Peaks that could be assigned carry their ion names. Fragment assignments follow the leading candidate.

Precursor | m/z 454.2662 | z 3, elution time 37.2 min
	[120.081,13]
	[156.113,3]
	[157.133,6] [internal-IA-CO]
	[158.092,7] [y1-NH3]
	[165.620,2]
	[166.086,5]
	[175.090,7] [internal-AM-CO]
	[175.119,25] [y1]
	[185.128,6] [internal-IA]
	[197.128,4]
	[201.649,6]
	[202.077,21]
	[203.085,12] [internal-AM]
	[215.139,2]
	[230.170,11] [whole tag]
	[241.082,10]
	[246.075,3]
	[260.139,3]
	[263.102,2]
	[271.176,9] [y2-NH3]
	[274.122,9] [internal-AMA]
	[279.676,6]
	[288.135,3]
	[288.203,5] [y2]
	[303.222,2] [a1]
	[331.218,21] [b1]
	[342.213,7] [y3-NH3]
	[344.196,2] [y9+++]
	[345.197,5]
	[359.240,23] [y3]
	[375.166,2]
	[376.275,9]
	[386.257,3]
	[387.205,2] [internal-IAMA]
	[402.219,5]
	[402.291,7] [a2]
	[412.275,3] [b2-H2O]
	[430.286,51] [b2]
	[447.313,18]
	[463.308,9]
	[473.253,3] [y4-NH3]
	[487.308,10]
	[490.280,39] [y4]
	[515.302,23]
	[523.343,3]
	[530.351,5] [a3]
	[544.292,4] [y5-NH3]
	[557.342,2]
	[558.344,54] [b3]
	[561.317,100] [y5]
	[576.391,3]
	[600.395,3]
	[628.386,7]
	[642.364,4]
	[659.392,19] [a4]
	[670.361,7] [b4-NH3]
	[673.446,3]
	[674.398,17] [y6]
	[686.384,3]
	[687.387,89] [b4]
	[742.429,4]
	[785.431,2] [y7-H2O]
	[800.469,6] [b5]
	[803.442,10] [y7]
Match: (+229.16)-TVQEIAMALR
Confidence in the match: 99%
Modifications: a TMT 6/10/11-plex tag on the N-terminus
Formula: C56[13C]4H106N15[15N]O17S
Calculated mass: 1359.7747 Da
Precursor error: +1.5 ppm
Bonds covered: 9 of 9
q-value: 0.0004
Termini: one end was not made by the enzyme

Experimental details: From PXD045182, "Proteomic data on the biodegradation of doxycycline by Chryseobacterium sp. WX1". Source organism: Chryseobacterium sp. P567. Sample conditions: strain: WX1; material: cells; time: 24 h; medium: doxycycline degradation medium. enzyme=trypsin. Acquisition details: instrument Orbitrap Exploris 480, fragmentation HCD.